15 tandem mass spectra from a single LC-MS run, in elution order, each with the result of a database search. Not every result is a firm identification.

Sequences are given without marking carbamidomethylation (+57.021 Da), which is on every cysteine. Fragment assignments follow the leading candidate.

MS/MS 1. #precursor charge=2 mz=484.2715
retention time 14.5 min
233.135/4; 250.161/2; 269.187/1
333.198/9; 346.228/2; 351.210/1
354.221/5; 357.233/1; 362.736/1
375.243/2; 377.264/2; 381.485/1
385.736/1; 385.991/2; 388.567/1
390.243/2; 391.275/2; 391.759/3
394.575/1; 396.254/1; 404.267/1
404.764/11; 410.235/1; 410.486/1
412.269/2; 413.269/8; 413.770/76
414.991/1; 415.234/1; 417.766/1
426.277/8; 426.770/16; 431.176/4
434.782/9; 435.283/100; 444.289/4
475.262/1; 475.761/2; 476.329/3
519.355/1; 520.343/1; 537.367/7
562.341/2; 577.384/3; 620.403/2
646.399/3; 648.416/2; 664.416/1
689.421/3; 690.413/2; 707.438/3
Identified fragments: {"233.14": "b2-NH3", "250.16": "b2", "269.19": "y4^2", "333.20": "b3-H3PO4", "357.23": "int PPR[+6.0201]", "391.76": "y6-H3PO4^2", "431.18": "b3", "435.28": "prec-H3PO4^2", "475.26": "prec-H2O^2", "475.76": "prec-NH3^2", "519.36": "y4-H2O", "520.34": "y4-NH3", "537.37": "y4", "620.40": "y5-H3PO4", "689.42": "b6-H3PO4"}
Leading candidate: SR[+6.0201]T[+79.9663]PPR[+6.0201]R[+6.0201]
Certainty: moderate
Alternatives: n/a

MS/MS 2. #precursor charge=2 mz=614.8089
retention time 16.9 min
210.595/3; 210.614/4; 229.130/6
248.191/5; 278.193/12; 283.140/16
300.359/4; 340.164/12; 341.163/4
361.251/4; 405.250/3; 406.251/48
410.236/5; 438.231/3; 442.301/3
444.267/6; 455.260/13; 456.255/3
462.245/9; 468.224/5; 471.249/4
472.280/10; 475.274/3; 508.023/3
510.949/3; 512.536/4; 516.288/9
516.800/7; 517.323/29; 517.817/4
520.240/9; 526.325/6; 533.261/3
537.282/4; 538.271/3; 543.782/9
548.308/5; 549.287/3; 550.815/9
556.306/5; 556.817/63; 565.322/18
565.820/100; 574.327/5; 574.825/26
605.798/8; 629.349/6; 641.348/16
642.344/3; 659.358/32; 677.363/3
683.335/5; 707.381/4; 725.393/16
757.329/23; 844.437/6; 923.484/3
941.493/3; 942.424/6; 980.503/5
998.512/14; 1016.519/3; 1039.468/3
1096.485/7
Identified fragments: {"283.14": "int PGQ", "340.16": "int GPGQ", "406.25": "y3", "455.26": "b5-NH3", "471.25": "y9-H3PO4^2", "472.28": "b5", "475.27": "y4-H3PO4", "520.24": "y9^2", "565.82": "prec-H3PO4^2", "605.80": "prec-H2O^2", "659.36": "y6-H3PO4", "725.39": "b8-H3PO4", "757.33": "y6", "844.44": "y8-H3PO4", "941.49": "y9-H3PO4", "942.42": "y8", "998.51": "y10-H3PO4", "1039.47": "y9", "1096.49": "y10"}
Leading candidate: K[+4.0251]GPGQPSS[+79.9663]PQR[+6.0201]
Certainty: strong
Alternatives: n/a

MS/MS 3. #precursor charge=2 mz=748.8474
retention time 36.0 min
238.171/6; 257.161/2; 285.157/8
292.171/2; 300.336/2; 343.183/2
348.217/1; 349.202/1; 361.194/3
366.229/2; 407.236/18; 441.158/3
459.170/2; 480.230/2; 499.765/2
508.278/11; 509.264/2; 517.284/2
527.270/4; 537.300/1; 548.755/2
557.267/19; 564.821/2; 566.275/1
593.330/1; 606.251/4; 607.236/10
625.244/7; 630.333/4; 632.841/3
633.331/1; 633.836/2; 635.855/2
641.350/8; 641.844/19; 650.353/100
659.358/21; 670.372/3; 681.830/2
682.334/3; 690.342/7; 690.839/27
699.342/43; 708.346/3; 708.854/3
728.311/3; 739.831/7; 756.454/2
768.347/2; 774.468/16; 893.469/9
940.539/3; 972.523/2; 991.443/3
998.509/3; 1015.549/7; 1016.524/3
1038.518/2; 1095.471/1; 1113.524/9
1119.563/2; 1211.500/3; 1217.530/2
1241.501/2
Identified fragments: {"238.17": "y2", "292.17": "b2", "348.22": "y3-H2O", "349.20": "y3-NH3", "361.19": "b3-H3PO4", "366.23": "y3", "441.16": "b3-H2O", "459.17": "b3", "625.24": "b5-H3PO4", "756.45": "y7-H2O", "774.47": "y7", "940.54": "y9-H3PO4", "1038.52": "y9", "1241.50": "b10-H2O"}
Leading candidate: ER[+6.0201]S[+79.9663]PS[+79.9663]PPTIQSK[+4.0251]
Certainty: moderate
Alternatives: n/a

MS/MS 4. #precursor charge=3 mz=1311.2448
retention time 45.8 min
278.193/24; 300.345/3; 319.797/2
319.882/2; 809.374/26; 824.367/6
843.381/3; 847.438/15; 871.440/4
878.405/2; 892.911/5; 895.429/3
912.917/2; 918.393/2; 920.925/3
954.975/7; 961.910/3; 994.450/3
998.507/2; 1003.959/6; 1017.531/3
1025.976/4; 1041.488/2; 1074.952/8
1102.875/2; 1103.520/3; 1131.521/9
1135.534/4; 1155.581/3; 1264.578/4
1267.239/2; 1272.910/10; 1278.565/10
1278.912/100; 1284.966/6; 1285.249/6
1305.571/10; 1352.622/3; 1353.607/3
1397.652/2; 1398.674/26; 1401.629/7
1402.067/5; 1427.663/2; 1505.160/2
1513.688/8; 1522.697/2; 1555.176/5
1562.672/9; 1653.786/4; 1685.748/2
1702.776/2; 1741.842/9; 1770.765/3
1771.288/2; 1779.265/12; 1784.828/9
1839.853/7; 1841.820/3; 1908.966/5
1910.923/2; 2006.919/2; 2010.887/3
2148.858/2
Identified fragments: {"278.19": "y2", "809.37": "b7", "824.37": "y6", "843.38": "b15^2", "892.91": "b16^2", "994.45": "b9", "1103.52": "a10", "1131.52": "b10", "1305.57": "prec-NH3^3", "1397.65": "b26^2", "1427.66": "b13", "1685.75": "b15", "1784.83": "b16", "1841.82": "y33^2", "2010.89": "b18"}
Leading candidate: R[+6.0201]SSEEVDGQHPAQEEVPESPQTSGPEAENR[+6.0201]CGS[+79.9663]PR[+6.0201]
Certainty: moderate
Alternatives: R[+6.0201]SSEEVDGQHPAQEEVPES[+79.9663]PQTSGPEAENR[+6.0201]CGSPR[+6.0201] (very weak)

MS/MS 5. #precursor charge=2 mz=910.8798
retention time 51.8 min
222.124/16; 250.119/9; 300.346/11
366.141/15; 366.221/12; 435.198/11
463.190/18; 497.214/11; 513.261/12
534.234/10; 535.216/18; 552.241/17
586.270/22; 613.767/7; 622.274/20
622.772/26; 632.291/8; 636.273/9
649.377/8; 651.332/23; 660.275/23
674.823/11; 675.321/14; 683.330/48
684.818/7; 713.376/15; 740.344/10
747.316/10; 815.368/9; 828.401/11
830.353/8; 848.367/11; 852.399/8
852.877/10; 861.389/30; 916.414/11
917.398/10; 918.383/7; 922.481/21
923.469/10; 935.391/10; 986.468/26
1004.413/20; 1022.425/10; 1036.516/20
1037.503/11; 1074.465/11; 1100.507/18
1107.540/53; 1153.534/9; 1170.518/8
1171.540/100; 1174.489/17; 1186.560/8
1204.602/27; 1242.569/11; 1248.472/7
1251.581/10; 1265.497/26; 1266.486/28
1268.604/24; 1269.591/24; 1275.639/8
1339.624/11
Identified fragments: {"552.24": "b6-H3PO4", "586.27": "y11^2", "740.34": "y15-H3PO4^2", "815.37": "y7", "916.41": "y8", "1107.54": "y11-CH4SO", "1153.53": "y11-H2O", "1171.54": "y11", "1242.57": "y12", "1339.62": "y13"}
Leading candidate: ENAS[+79.9663]PAPGTTAEEAM[+15.9949]SR[+6.0201]
Certainty: strong
Alternatives: n/a
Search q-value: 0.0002

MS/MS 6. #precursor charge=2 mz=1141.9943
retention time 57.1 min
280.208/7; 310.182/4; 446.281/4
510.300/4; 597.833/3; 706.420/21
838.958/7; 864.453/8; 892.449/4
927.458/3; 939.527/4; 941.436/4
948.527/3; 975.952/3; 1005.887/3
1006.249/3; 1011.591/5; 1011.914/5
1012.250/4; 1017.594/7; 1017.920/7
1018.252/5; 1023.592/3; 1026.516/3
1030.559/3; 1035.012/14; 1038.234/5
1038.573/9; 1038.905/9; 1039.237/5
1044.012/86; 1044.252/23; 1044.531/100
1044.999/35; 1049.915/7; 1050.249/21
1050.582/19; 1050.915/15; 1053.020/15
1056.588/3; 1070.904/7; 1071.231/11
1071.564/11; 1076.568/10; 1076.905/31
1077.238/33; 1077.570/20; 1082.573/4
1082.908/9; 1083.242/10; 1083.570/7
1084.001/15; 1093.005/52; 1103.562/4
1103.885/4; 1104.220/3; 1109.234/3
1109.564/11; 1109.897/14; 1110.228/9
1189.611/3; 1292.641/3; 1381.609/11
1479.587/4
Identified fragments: {"280.21": "y2", "510.30": "y4", "597.83": "y11-H3PO4^2", "706.42": "y6", "892.45": "y17-H3PO4^2", "941.44": "y17^2", "975.95": "y18-H3PO4^2", "1093.01": "prec-H3PO4^2", "1292.64": "y11", "1479.59": "b14-H3PO4"}
Leading candidate: SFS[+79.9663]ASQSTDR[+6.0201]EGAS[+79.9663]PVTEVR[+6.0201]
Certainty: weak
Alternatives: S[+79.9663]FSASQSTDR[+6.0201]EGAS[+79.9663]PVTEVR[+6.0201] (very weak)

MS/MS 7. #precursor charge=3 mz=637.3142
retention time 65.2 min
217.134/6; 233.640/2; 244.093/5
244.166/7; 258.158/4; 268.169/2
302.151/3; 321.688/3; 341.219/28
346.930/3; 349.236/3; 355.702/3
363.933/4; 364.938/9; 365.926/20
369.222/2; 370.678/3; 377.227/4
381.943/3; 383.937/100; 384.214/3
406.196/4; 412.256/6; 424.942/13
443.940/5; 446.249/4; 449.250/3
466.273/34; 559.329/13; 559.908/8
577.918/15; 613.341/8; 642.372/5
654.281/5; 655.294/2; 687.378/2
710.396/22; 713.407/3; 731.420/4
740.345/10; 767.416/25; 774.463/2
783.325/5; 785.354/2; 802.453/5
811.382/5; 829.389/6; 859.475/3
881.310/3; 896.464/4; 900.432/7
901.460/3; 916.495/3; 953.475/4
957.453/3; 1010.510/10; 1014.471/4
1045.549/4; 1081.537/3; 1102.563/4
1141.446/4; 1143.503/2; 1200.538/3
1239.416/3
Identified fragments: {"233.64": "y4^2", "244.09": "int GGE", "268.17": "y2", "302.15": "int GPF", "349.24": "a3", "355.70": "y6^2", "369.22": "y3", "370.68": "b6-H2O^2", "377.23": "b3", "384.21": "y7^2", "406.20": "b7-H2O^2", "446.25": "b4-H3PO4", "449.25": "y4-NH3", "466.27": "y4", "559.33": "b5-H3PO4", "613.34": "y5", "710.40": "y6", "731.42": "b7-H3PO4", "740.35": "b6-H2O", "767.42": "y7", "802.45": "b8-H3PO4", "811.38": "b7-H2O", "829.39": "b7", "859.48": "b9-H3PO4", "896.46": "y8", "900.43": "b8", "916.50": "b10-H3PO4", "953.48": "y9", "957.45": "b9", "1010.51": "y10", "1014.47": "b10", "1045.55": "b11-H3PO4", "1081.54": "y11", "1102.56": "b12-H3PO4", "1143.50": "b11", "1200.54": "b12"}
Leading candidate: R[+6.0201]VDS[+79.9663]ITAAGGEGPFPTSR[+6.0201]
Certainty: very strong
Alternatives: n/a
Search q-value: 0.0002

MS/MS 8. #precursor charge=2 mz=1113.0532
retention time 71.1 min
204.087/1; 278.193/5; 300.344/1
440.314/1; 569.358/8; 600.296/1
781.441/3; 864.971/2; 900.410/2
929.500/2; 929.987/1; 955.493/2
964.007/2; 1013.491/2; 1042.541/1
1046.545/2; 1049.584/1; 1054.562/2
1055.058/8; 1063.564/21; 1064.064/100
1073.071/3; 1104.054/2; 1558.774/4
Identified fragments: {"278.19": "y2", "440.31": "y3", "569.36": "y4", "781.44": "y6", "864.97": "y14^2", "900.41": "b8-H3PO4", "929.50": "y15^2", "964.01": "y16-H3PO4^2", "1013.49": "b9-H3PO4", "1064.06": "prec-H3PO4^2", "1104.05": "prec-H2O^2", "1558.77": "b14-H3PO4"}
Leading candidate: SLS[+79.9663]ESWEVINSK[+4.0251]PDER[+6.0201]PR[+6.0201]
Certainty: strong
Alternatives: S[+79.9663]LSESWEVINSK[+4.0251]PDER[+6.0201]PR[+6.0201] (very weak)
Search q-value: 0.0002

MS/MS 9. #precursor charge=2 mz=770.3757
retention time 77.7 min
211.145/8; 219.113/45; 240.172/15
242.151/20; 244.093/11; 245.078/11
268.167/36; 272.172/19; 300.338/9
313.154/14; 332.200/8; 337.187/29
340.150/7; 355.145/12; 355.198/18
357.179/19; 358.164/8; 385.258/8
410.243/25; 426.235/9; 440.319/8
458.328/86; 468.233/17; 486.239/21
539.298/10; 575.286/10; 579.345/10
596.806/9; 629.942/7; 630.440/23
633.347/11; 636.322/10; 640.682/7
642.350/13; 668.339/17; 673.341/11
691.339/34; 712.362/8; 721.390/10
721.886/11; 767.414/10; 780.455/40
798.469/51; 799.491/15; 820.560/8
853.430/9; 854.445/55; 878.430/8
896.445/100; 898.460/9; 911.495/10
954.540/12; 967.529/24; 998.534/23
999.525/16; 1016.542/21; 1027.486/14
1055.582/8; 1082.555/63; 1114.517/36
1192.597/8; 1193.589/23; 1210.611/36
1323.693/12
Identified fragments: {"268.17": "int PGL", "313.15": "b4", "355.20": "int SPGL", "426.24": "b5", "440.32": "y4-H2O", "458.33": "y4", "486.24": "int PGLSM", "642.35": "y13-H3PO4^2", "691.34": "y13^2", "712.36": "y6", "721.39": "prec-H3PO4^2", "721.89": "prec-H3PO4^2+i", "798.47": "y8-H3PO4", "878.43": "y8-H2O", "896.45": "y8", "1016.54": "y10-H3PO4", "1027.49": "y9", "1114.52": "y10"}
Leading candidate: ASPGLSMPSSS[+79.9663]PPIK[+4.0251]
Certainty: moderate
Alternatives: ASPGLSMPSS[+79.9663]SPPIK[+4.0251] (very weak)

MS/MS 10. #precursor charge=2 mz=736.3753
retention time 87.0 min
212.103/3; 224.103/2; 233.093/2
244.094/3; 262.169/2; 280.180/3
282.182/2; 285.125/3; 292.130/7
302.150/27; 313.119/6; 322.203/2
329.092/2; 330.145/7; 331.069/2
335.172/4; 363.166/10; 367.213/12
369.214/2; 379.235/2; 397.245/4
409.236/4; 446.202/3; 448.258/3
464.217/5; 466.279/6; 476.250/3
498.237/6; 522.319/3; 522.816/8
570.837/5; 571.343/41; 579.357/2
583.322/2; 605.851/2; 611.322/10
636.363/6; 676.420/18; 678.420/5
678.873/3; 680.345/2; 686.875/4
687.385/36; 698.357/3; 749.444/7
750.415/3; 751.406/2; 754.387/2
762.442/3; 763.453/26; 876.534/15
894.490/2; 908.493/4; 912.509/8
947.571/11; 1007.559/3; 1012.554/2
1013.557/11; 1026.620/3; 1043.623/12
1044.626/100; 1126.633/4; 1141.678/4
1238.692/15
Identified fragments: {"233.09": "b2-H3PO4", "262.17": "y2-H2O", "280.18": "y2", "282.18": "int PAI", "330.15": "b3-H3PO4", "331.07": "b2", "367.21": "y3", "369.21": "int PAIS", "379.24": "int PPAI", "397.25": "int SPLV", "466.28": "y4", "498.24": "b5-H3PO4", "522.82": "y10^2", "571.34": "y11^2", "605.85": "y12-H3PO4^2", "611.32": "b6-H3PO4", "676.42": "y6", "687.39": "prec-H3PO4^2", "698.36": "b7-H3PO4", "763.45": "y7", "876.53": "y8", "908.49": "b9-H3PO4", "947.57": "y9", "1007.56": "b10-H3PO4", "1026.62": "y10-H2O", "1044.63": "y10", "1141.68": "y11"}
Leading candidate: YS[+79.9663]PPAISPLVSEK[+4.0251]
Certainty: very strong
Alternatives: n/a

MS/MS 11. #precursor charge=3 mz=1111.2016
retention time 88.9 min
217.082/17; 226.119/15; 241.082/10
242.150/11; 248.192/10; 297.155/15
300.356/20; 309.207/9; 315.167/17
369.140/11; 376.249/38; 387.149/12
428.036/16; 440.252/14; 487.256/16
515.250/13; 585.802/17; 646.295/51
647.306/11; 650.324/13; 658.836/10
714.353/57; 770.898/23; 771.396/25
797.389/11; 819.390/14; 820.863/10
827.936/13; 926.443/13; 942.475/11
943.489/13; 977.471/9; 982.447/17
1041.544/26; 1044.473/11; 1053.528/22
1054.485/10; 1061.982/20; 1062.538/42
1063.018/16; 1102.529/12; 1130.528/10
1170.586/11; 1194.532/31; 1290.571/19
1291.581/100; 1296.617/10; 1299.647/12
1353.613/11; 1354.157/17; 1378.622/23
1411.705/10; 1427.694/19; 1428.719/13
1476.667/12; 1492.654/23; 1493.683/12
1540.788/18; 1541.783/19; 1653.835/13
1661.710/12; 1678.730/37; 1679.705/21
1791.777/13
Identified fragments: {"217.08": "int SE", "242.15": "int QI", "309.21": "y3", "369.14": "int EEQ-H2O", "387.15": "int EEQ", "440.25": "y4", "585.80": "b10^2", "646.30": "y11^2", "650.32": "b11^2", "714.35": "b12^2", "770.90": "b13^2", "771.40": "b13^2+i", "819.39": "y7", "942.48": "b8", "977.47": "b17^2", "982.45": "y8", "1041.54": "b9", "1170.59": "b10", "1194.53": "y10", "1291.58": "y11", "1299.65": "b11", "1378.62": "y12", "1427.69": "b12", "1492.65": "y13", "1540.79": "b13", "1541.78": "b13+i", "1653.84": "b14", "1661.71": "y15-NH3", "1678.73": "y15", "1791.78": "y16"}
Leading candidate: K[+4.0251]DIDHETVVEEQIIGENSPPDYSEYMTGK[+4.0251]
Certainty: very strong
Alternatives: n/a
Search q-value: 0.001

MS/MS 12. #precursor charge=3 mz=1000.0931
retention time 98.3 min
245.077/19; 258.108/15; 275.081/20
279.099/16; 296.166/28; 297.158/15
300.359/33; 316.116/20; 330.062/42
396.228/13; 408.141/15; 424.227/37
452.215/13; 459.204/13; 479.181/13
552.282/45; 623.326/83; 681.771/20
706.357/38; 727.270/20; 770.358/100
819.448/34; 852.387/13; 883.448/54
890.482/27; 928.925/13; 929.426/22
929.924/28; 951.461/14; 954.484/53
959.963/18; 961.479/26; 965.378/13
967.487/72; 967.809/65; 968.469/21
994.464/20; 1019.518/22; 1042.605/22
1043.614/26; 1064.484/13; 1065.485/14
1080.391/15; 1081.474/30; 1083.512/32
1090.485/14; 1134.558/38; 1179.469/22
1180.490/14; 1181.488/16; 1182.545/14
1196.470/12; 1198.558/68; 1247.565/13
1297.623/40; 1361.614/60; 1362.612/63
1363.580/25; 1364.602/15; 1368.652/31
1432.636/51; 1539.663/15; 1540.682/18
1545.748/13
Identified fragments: {"258.11": "b2", "296.17": "y2", "316.12": "int DEA", "408.14": "int YDE", "424.23": "y3", "459.20": "int NCLA", "479.18": "int AYDE", "552.28": "y4", "623.33": "y5", "706.36": "y6-CH4SO", "770.36": "y6", "819.45": "y7-CH4SO", "883.45": "y7", "890.48": "y8-CH4SO", "954.48": "y8", "1019.52": "y9-CH4SO", "1080.39": "b10", "1081.47": "b11-H3PO4", "1083.51": "y9", "1134.56": "y10-CH4SO", "1179.47": "b11", "1198.56": "y10", "1297.62": "y11-CH4SO", "1361.61": "y11", "1362.61": "y11+i", "1368.65": "y12-CH4SO", "1432.64": "y12", "1539.66": "b15-H3PO4", "1545.75": "y13"}
Leading candidate: QEPLGS[+79.9663]DSEGVNCLAYDEAIM[+15.9949]AQQDR[+6.0201]
Certainty: weak
Alternatives: QEPLGSDS[+79.9663]EGVNCLAYDEAIM[+15.9949]AQQDR[+6.0201] (weak)

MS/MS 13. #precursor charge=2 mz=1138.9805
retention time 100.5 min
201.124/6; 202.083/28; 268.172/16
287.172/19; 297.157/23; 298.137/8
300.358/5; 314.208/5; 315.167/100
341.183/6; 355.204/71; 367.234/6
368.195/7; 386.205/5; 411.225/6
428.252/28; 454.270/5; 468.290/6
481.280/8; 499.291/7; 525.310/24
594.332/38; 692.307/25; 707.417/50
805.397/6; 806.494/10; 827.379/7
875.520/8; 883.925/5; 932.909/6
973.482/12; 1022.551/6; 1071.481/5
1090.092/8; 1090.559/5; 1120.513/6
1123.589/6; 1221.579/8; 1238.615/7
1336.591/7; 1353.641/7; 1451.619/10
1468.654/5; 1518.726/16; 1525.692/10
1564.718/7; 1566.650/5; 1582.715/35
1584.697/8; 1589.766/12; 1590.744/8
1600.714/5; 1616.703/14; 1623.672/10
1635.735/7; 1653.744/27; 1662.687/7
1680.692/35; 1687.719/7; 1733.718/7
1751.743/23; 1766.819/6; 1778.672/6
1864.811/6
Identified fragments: {"201.12": "int SL", "202.08": "b2", "268.17": "y2", "287.17": "a3", "297.16": "b3-H2O", "314.21": "int SLL", "315.17": "b3", "355.20": "y3", "411.23": "b4-NH3", "428.25": "b4", "468.29": "y4", "481.28": "b5-H2O", "499.29": "b5", "525.31": "y5", "594.33": "y6-H3PO4", "692.31": "y6", "707.42": "y7-H3PO4", "805.40": "y7", "932.91": "y18-H3PO4^2", "973.48": "y9-H3PO4", "1120.51": "y10-H3PO4", "1336.59": "y12-H3PO4", "1451.62": "y13-H3PO4", "1566.65": "y14-H3PO4", "1623.67": "y15-H3PO4", "1680.69": "y16-H3PO4", "1751.74": "y17-H3PO4", "1778.67": "y16", "1864.81": "y18-H3PO4"}
Leading candidate: NSLLAGGDDDTM[+15.9949]S[+79.9663]VIS[+79.9663]GISSR[+6.0201]
Certainty: strong
Alternatives: n/a

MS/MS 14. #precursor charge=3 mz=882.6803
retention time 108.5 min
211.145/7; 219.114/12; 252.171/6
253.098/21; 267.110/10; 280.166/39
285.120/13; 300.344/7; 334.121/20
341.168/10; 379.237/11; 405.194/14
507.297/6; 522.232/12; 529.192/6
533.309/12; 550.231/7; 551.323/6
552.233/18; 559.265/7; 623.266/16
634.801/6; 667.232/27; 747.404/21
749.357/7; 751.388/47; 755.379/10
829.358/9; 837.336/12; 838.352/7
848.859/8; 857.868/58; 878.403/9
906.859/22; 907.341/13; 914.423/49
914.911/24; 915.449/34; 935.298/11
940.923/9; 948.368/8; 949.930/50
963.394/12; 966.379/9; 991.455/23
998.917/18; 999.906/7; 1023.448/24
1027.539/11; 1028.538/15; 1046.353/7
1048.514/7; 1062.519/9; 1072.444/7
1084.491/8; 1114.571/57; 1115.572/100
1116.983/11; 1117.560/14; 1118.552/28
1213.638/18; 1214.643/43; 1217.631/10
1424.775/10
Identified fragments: {"219.11": "b2", "267.11": "y2-H2O", "285.12": "y2", "405.19": "b3", "529.19": "y4", "552.23": "b4", "559.27": "b5-CH4SO", "623.27": "b5", "906.86": "y16-H3PO4^2", "963.39": "y17-H3PO4^2", "998.92": "y18-H3PO4^2", "1072.44": "y19-H3PO4^2"}
Leading candidate: AFWM[+15.9949]AIGGDR[+6.0201]DEIEGLS[+79.9663]S[+79.9663]DEEH
Certainty: strong
Alternatives: n/a
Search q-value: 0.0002

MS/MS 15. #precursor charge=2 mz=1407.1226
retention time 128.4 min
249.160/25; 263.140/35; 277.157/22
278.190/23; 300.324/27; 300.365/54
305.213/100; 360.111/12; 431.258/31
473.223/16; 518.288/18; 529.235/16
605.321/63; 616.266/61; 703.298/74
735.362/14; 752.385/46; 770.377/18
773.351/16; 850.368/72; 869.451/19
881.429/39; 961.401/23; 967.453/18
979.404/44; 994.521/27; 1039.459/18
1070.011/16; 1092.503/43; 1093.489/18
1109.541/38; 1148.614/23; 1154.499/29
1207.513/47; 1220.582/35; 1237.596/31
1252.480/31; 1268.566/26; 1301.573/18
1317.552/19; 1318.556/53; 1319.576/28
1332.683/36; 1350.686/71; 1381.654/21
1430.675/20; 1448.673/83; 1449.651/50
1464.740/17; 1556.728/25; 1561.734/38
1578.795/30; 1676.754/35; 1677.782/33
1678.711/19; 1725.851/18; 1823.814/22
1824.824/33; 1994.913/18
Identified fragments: {"249.16": "a2", "277.16": "b2", "305.21": "y3", "431.26": "y5-H3PO4", "518.29": "y6-H3PO4", "529.24": "y5", "605.32": "y7-H3PO4", "616.27": "y6", "703.30": "y7", "752.39": "y8-H3PO4", "850.37": "y8", "881.43": "y9-H3PO4", "961.40": "y9-H2O", "979.40": "y9", "994.52": "y10-H3PO4", "1039.46": "b9-H3PO4", "1092.50": "y10", "1109.54": "y11-H3PO4", "1154.50": "b10-H3PO4", "1207.51": "y11", "1237.60": "y12-H3PO4", "1252.48": "b10", "1301.57": "y23-H3PO4^2", "1317.55": "y12-H2O", "1318.56": "y12-NH3", "1350.69": "y13-H3PO4", "1430.68": "y13-H2O", "1448.67": "y13", "1561.73": "y14", "1578.80": "y15-H3PO4", "1676.75": "y15", "1725.85": "y16-H3PO4", "1823.81": "y16", "1824.82": "y16+i"}
Leading candidate: LYTTDQS[+79.9663]TFDILQDLEFSSGS[+79.9663]PGK[+4.0251]
Certainty: very weak
Alternatives: LYTT[+79.9663]DQSTFDILQDLEFSSGS[+79.9663]PGK[+4.0251] (very weak); LYT[+79.9663]TDQSTFDILQDLEFSSGS[+79.9663]PGK[+4.0251] (very weak); LYTTDQST[+79.9663]FDILQDLEFSSGS[+79.9663]PGK[+4.0251] (very weak)

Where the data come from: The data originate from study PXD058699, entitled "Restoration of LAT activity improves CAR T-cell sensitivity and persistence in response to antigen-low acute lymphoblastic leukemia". Sampled organism(s): Homo sapiens. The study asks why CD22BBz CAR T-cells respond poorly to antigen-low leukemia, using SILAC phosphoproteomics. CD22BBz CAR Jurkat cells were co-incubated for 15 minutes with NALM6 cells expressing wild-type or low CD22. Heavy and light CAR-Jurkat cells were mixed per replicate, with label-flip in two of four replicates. Experimental condition: strain: Jurkat (CD22BBz CAR clone) co-incubated with NALM6; material: cells; time: 15 min co-incubation; extract: phosphopeptides (TiO2 and Fe-NTA enrichment); fraction: high pH fraction 11. The peptides come from proteins digested with trypsin. Run on Q Exactive HF-X, fragmented with HCD.